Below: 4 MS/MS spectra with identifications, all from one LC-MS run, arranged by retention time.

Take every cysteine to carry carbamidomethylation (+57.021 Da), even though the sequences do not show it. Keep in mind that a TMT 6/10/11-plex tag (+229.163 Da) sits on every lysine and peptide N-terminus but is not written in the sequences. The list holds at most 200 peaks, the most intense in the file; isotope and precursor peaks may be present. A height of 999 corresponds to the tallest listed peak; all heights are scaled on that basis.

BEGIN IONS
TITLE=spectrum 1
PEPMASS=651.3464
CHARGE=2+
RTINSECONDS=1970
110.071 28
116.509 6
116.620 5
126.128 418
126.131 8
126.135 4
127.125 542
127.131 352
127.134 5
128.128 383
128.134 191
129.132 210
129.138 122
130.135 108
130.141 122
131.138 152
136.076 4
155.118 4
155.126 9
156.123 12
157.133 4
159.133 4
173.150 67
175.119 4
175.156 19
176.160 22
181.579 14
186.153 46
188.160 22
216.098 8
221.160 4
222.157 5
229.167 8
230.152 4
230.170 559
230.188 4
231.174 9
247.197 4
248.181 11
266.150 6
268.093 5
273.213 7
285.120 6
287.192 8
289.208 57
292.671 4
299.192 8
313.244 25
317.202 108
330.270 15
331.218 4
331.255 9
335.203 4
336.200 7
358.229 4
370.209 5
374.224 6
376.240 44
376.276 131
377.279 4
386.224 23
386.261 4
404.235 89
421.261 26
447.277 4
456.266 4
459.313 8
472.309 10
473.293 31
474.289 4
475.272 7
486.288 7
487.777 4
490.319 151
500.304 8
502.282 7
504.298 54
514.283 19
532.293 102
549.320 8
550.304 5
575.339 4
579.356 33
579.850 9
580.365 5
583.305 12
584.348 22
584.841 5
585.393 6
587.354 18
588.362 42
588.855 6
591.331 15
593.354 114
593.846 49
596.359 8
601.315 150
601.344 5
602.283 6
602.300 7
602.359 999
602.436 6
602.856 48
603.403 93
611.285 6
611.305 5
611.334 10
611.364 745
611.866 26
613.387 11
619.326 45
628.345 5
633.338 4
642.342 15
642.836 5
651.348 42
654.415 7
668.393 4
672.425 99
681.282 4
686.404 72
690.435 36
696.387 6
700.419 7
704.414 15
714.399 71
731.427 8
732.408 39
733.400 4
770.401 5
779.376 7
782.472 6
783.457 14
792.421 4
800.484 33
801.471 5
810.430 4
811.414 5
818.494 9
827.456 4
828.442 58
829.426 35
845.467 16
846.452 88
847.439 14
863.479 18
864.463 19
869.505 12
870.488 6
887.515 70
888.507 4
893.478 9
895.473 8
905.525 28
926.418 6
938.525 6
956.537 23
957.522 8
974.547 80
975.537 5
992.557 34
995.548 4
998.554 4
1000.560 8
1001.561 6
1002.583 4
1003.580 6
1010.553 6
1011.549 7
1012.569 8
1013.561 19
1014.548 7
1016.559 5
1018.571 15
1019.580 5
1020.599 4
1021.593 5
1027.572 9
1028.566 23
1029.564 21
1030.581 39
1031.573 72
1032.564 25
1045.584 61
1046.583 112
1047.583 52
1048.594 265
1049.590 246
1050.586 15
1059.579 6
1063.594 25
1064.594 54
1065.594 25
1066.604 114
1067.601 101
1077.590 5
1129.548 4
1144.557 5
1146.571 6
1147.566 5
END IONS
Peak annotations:
ion	m/z
y(1)	376.28
y(2)	490.32
y(3)	603.40
y(4)	770.40
b(1)	317.20
b(2)	404.24
b(3)	532.29
b(6)	926.42
y(2)-H2O	472.31
y(2)-NH3	473.29
y(3)-H2O	585.39
y(4)-H3PO4	672.43
y(5)-H3PO4	800.48
y(6)-H3PO4	887.52
b(2)-H2O	386.22
b(3)-H2O	514.28
b(4)-H3PO4	601.32
b(4)-H2O	681.28
b(5)-H3PO4	714.40
b(6)-H3PO4	828.44
a(1)	289.21
a(2)	376.24
a(3)	504.30
precursor-H3PO4²⁺	602.36
precursor-H2O²⁺	642.34
precursor²⁺	651.35
internal SQ	216.10
tag ion	230.17
reporter ion	126.13
reporter ion	126.13
reporter ion	126.14
reporter ion	127.13
reporter ion	127.13
reporter ion	127.13
reporter ion	128.13
reporter ion	128.13
reporter ion	129.13
reporter ion	129.14
reporter ion	130.14
reporter ion	130.14
reporter ion	131.14
tag ion M+1	231.17
y(1) M+1	377.28
precursor-H3PO4²⁺ M+1	602.86
Leading candidate: SSQS[+79.9663]INK - 99%
Calculated monoisotopic mass: 1300.6794 Da | Intensity explained: 60% | From protein: DNA helicase, putative (PF3D7_0818700, C0H4V8) | Measured neutral mass: 1300.678 Da

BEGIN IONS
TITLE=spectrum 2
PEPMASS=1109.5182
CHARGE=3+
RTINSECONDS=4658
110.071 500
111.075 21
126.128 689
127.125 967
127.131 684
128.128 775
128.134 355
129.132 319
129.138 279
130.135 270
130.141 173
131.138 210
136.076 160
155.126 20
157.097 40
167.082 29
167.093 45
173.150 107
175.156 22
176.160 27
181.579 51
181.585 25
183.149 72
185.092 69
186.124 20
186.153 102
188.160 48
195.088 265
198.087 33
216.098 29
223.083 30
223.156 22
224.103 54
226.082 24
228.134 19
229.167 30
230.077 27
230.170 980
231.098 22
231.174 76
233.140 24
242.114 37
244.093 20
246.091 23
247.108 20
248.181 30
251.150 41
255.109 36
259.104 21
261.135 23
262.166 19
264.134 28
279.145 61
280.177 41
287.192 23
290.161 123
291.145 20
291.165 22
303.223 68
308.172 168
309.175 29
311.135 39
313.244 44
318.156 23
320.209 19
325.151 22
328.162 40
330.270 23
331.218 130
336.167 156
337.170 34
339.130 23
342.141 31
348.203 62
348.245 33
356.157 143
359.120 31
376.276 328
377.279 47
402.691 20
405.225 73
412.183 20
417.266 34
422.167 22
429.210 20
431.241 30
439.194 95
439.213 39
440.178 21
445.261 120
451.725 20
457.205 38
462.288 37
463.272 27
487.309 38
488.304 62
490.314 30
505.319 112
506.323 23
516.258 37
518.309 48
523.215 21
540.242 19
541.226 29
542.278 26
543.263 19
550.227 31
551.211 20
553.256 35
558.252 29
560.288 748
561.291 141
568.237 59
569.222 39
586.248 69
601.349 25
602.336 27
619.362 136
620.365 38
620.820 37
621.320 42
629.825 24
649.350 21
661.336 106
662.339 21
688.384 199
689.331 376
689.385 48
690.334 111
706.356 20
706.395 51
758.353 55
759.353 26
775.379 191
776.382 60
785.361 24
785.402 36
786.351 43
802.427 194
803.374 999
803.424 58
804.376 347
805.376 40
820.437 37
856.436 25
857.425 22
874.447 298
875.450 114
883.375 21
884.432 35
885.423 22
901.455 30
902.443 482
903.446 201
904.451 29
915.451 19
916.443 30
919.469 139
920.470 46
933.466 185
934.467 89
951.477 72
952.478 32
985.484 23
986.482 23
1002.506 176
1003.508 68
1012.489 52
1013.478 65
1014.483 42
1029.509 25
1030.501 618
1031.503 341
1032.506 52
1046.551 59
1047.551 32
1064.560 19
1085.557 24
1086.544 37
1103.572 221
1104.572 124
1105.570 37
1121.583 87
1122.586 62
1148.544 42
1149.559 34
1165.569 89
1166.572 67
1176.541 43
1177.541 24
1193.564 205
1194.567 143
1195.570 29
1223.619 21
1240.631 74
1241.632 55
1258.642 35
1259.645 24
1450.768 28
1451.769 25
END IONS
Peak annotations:
ion	m/z
y(1)	376.28
y(2)	505.32
y(3)	619.36
b(1)	331.22
b(2)	445.26
b(3)	560.29
b(4)	689.33
b(5)	803.37
b(6)	902.44
b(7)	1030.50
b(8)	1193.56
y(2)-H2O	487.31
y(3)-H2O	601.35
y(3)-NH3	602.34
y(4)-H3PO4	688.38
y(5)-H3PO4	802.43
y(5)-NH3	883.38
y(6)-H3PO4	933.47
y(7)-H3PO4	1046.55
y(8)-H3PO4	1103.57
y(9)-H3PO4	1240.63
y(9)-H3PO4²⁺	620.82
y(11)-H3PO4	1450.77
b(3)-H2O	542.28
b(3)-NH3	543.26
b(5)-H2O	785.36
b(6)-H2O	884.43
b(6)-NH3	885.42
b(7)-H2O	1012.49
b(7)-NH3	1013.48
b(8)-NH3	1176.54
a(1)	303.22
a(2)	417.27
a(4)	661.34
a(5)	775.38
a(6)	874.45
a(7)	1002.51
a(8)	1165.57
internal PS-CO	157.10
internal PS-H2O	167.08
internal HG-CO	167.09
internal PS	185.09
internal HG	195.09
internal NT-H2O	198.09
internal NT	216.10
internal IH-CO	223.16
internal PSG-H2O	224.10
internal EN-H2O	226.08
internal VQ	228.13
internal ND	230.08
internal TE	231.10
internal PSG	242.11
internal EN	244.09
internal MN	246.09
internal IH	251.15
internal SGN	259.10
internal IHG	308.17
internal PIH	348.20
internal PSGN	356.16
internal NDE	359.12
internal PIHG	405.23
internal HGIM	439.21
internal PSGNT	457.21
internal PIHGI	518.31
internal PSGNTE	586.25
internal PIHGIM	649.35
imm(H)	110.07
imm(Y)	136.08
tag ion	230.17
reporter ion	126.13
reporter ion	127.13
reporter ion	127.13
reporter ion	128.13
reporter ion	128.13
reporter ion	129.13
reporter ion	129.14
reporter ion	130.14
reporter ion	130.14
reporter ion	131.14
imm(H) M+1	111.08
tag ion M+1	231.17
internal IHG M+1	309.18
y(1) M+1	377.28
y(2) M+1	506.32
b(3) M+1	561.29
y(3) M+1	620.37
y(9)-H3PO4²⁺ M+1	621.32
a(4) M+1	662.34
y(4)-H3PO4 M+1	689.39
b(4) M+1	690.33
a(5) M+1	776.38
y(5)-H3PO4 M+1	803.42
b(5) M+1	804.38
b(5) M+2	805.38
a(6) M+1	875.45
b(6) M+1	903.45
b(6) M+2	904.45
y(6)-H3PO4 M+1	934.47
a(7) M+1	1003.51
b(7)-NH3 M+1	1014.48
b(7) M+1	1031.50
b(7) M+2	1032.51
y(7)-H3PO4 M+1	1047.55
y(8)-H3PO4 M+1	1104.57
y(8)-H3PO4 M+2	1105.57
a(8) M+1	1166.57
b(8)-NH3 M+1	1177.54
b(8) M+1	1194.57
b(8) M+2	1195.57
y(9)-H3PO4 M+1	1241.63
y(11)-H3PO4 M+1	1451.77
Leading candidate: TNDENVQYPSGNTEPIHGIMNS[+79.9663]NEK - 98%
Calculated monoisotopic mass: 3325.5328 Da | Intensity explained: 83% | From protein: K Homology domain-containing protein (PF3D7_1359600, A0A5K1K8U0) | Measured neutral mass: 3325.533 Da

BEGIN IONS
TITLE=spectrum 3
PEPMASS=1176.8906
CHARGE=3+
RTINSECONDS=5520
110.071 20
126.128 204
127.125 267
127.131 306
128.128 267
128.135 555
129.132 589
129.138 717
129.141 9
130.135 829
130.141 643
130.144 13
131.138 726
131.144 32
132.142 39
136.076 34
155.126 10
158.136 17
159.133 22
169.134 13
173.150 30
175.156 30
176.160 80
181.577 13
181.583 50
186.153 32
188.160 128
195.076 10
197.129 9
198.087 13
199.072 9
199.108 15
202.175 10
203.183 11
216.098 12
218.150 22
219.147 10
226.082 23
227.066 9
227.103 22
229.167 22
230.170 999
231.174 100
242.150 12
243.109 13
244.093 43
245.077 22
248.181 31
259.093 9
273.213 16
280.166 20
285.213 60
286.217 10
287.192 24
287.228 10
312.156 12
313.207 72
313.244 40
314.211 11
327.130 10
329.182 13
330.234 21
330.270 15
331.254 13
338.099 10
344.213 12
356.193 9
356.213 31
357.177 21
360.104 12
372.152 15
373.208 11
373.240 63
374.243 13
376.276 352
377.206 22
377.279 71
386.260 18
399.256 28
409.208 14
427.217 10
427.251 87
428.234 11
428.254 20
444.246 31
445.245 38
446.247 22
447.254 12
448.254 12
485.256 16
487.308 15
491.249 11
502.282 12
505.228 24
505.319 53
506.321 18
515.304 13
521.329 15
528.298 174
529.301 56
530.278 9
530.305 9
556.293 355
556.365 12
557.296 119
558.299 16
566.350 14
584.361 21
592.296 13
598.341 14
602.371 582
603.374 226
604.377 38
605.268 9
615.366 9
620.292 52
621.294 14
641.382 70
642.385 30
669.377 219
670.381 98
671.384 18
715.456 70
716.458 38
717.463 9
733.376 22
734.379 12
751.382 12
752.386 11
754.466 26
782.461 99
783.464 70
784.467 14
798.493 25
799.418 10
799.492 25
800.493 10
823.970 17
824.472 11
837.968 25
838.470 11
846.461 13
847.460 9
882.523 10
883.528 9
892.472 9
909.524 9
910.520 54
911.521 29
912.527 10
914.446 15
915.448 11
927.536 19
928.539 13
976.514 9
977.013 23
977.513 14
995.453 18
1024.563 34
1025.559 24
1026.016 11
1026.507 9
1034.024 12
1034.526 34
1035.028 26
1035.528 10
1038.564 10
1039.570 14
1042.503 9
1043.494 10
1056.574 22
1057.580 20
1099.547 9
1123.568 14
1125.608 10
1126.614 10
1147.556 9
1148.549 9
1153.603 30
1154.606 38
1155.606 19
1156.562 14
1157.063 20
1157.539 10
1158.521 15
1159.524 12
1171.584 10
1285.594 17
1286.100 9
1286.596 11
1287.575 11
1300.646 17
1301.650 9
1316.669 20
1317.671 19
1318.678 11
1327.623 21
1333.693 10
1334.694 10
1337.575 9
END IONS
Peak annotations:
ion	m/z
y(1)	376.28
y(2)	505.32
y(3)	602.37
y(4)	715.46
b(1)	377.21
b(2)	491.25
b(3)	620.29
b(4)	733.38
b(5)	846.46
y(2)-H2O	487.31
y(3)-H2O	584.36
y(5)-H3PO4	798.49
y(6)-H3PO4	927.54
y(7)-H3PO4	1056.57
y(9)-H3PO4	1300.65
y(13)-H3PO4²⁺	1026.02
b(2)-CH4SO	427.25
b(3)-CH4SO	556.29
b(4)-CH4SO	669.38
b(5)-CH4SO	782.46
b(6)-CH4SO	910.52
b(7)-CH4SO	1024.56
b(8)-CH4SO	1153.60
b(9)-CH4SO	1316.67
a(3)	592.30
internal IQN	356.19
internal NEI	357.18
internal DDE	360.10
internal QNE	372.15
internal KYDD	751.38
internal YKYD	799.42
imm(Y)	136.08
tag ion	230.17
reporter ion	126.13
reporter ion	127.13
reporter ion	127.13
reporter ion	128.13
reporter ion	128.14
reporter ion	129.13
reporter ion	129.14
reporter ion	129.14
reporter ion	130.14
reporter ion	130.14
reporter ion	130.14
reporter ion	131.14
reporter ion	131.14
reporter ion M+1	132.14
tag ion M+1	231.17
y(1) M+1	377.28
b(2)-CH4SO M+1	428.25
y(2) M+1	506.32
b(3)-CH4SO M+1	557.30
b(3)-CH4SO M+2	558.30
y(3) M+1	603.37
y(3) M+2	604.38
b(3) M+1	621.29
b(4)-CH4SO M+1	670.38
b(4)-CH4SO M+2	671.38
y(4) M+1	716.46
y(4) M+2	717.46
b(4) M+1	734.38
internal KYDD M+1	752.39
b(5)-CH4SO M+1	783.46
b(5)-CH4SO M+2	784.47
y(5)-H3PO4 M+1	799.49
y(5)-H3PO4 M+2	800.49
b(5) M+1	847.46
b(6)-CH4SO M+1	911.52
b(6)-CH4SO M+2	912.53
y(6)-H3PO4 M+1	928.54
b(7)-CH4SO M+1	1025.56
y(7)-H3PO4 M+1	1057.58
b(8)-CH4SO M+1	1154.61
b(8)-CH4SO M+2	1155.61
y(9)-H3PO4 M+1	1301.65
b(9)-CH4SO M+1	1317.67
b(9)-CH4SO M+2	1318.68
Leading candidate: M[+15.9949]NEIIQNEYKYDDEDEET[+79.9663]IPEK - 98%
Calculated monoisotopic mass: 3527.6511 Da | Intensity explained: 79% | From protein: Pantothenate transporter (PF3D7_0206200, O96156) | Measured neutral mass: 3527.650 Da

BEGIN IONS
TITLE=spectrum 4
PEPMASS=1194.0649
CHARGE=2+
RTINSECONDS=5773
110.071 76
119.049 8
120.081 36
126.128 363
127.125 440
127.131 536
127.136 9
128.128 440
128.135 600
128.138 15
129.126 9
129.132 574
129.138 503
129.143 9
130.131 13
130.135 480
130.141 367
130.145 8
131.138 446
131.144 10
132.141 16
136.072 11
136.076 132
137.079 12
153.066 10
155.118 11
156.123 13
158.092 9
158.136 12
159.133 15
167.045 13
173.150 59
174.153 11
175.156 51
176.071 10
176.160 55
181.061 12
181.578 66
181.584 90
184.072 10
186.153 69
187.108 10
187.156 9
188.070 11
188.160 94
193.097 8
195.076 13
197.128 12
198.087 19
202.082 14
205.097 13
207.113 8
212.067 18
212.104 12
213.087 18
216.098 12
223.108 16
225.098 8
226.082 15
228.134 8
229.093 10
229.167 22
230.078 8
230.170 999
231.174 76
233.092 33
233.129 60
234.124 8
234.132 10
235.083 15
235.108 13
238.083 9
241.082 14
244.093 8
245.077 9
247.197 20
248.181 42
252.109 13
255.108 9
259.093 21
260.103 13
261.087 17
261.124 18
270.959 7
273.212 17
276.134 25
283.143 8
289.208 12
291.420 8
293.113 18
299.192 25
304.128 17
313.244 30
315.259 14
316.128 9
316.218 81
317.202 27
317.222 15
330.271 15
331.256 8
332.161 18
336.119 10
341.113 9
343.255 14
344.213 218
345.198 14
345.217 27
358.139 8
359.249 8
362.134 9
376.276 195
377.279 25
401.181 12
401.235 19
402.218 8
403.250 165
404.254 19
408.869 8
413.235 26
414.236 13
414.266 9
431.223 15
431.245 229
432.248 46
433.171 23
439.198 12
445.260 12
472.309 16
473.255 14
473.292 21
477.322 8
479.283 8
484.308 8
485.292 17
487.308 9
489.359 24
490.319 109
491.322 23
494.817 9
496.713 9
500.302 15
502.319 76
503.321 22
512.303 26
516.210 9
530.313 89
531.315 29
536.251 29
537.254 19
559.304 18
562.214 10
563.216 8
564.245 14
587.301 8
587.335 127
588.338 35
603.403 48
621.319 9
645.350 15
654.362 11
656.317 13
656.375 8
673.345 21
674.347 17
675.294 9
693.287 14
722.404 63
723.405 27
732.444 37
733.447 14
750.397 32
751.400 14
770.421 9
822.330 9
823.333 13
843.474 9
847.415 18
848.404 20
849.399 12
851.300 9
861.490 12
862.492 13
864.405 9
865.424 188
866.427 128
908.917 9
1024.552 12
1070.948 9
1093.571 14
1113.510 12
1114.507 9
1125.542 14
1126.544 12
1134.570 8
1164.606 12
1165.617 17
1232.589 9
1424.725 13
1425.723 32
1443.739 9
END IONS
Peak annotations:
ion	m/z
y(1)	376.28
y(2)	490.32
y(3)	603.40
y(4)	732.44
y(5)	861.49
y(6)	1024.55
b(1)	344.21
b(2)	431.25
b(3)	530.31
b(4)	587.34
b(5)	750.40
b(6)	865.42
b(8)	1125.54
y(1)-NH3	359.25
y(2)-H2O	472.31
y(2)-NH3	473.29
y(5)-H2O	843.47
y(7)-H3PO4	1093.57
y(8)-H3PO4	1164.61
y(10)-H3PO4	1424.73
b(2)-H2O	413.24
b(3)-H2O	512.30
b(6)-H2O	847.42
b(6)-NH3	848.40
a(1)	316.22
a(2)	403.25
a(3)	502.32
a(5)	722.40
internal SV	187.11
internal YA-CO	207.11
internal DP	213.09
internal IN	228.13
internal PY-CO	233.13
internal YA	235.11
internal EE-H2O	241.08
internal EE	259.09
internal PY	261.12
internal YE	293.11
internal PYA	332.16
internal GYD	336.12
internal GYDP	433.17
imm(Y)	136.08
tag ion	230.17
reporter ion	126.13
reporter ion	127.13
reporter ion	127.13
reporter ion	127.14
reporter ion	128.13
reporter ion	128.14
reporter ion	128.14
reporter ion	129.13
reporter ion	129.13
reporter ion	129.14
reporter ion	129.14
reporter ion	130.13
reporter ion	130.14
reporter ion	130.14
reporter ion	130.15
reporter ion	131.14
reporter ion	131.14
reporter ion M+1	132.14
imm(Y) M+1	137.08
tag ion M+1	231.17
internal PY-CO M+1	234.13
a(1) M+1	317.22
b(1) M+1	345.22
y(1) M+1	377.28
a(2) M+1	404.25
b(2)-H2O M+1	414.24
b(2) M+1	432.25
y(2) M+1	491.32
a(3) M+1	503.32
b(3) M+1	531.32
b(4) M+1	588.34
a(5) M+1	723.41
y(4) M+1	733.45
b(5) M+1	751.40
y(5) M+1	862.49
b(6) M+1	866.43
b(8) M+1	1126.54
y(8)-H3PO4 M+1	1165.62
Leading candidate: NSVGYDPYAS[+79.9663]YEEINK - 99%
Calculated monoisotopic mass: 2386.1136 Da | Intensity explained: 81% | From protein: Uncharacterized protein (PF3D7_0508600, A0A5K1K8H8) | Measured neutral mass: 2386.115 Da

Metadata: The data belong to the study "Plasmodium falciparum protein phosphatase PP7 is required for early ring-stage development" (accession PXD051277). Material from Plasmodium falciparum 3D7 was analysed. The study examines the role of the calcium-dependent phosphatase PP7 in asexual blood-stage Plasmodium falciparum using a rapamycin-inducible DiCre gene disruption line. Schizonts from vehicle (DMSO) and rapamycin-treated PP7-HA:loxP parasites (five replicates each) were pooled into one TMT10plex set for phosphoproteomics, so each run mixes both conditions. Saponin-lysed schizont pellets, urea lysis, LysC/trypsin digestion, TMT10plex labelling and pooling, SMOAC (TiO2 then Fe-NTA) phosphopeptide enrichment, basic reversed-phase fractionation; Orbitrap Eclipse with HCD MS2 or SPS-MS3 acquisition. Conditions of this sample: strain: 3D7 DiCre PP7-HA:loxP; material: schizonts (saponin-lysed parasite pellet); medium: RPMI 1640 with Albumax II in human erythrocytes; extract: SMOAC phosphopeptide enrichment, basic reversed-phase fractionation; tmt channels: vehicle (DMSO) vs rapamycin-induced PP7 disruption, 5 each; fraction: fraction 4. Protease: trypsin. MS instrument: Orbitrap Eclipse | fragmentation: HCD.